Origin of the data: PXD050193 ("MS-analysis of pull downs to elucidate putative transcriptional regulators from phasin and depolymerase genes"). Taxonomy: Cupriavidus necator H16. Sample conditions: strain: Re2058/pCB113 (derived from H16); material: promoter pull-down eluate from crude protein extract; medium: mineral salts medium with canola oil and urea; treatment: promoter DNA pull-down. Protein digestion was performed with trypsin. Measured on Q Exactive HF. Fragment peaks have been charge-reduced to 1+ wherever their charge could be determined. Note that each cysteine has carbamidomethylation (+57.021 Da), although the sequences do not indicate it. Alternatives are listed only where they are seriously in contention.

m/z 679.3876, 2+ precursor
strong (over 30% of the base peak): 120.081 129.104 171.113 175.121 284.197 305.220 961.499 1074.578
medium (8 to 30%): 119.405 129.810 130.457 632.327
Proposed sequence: VAILDAALELSSR
Probability correct: 0.90
PTMs: none; Intensity explained: 54%; Precursor neutral mass: 1356.761 Da; Stretches of unproven order: V1-A2, D5-S12
Explained peaks: 175.121 -> y1 +R, 961.499 -> y9, 1074.578 -> y10 +L, 171.113 -> b2 +VA, 284.197 -> b3 +I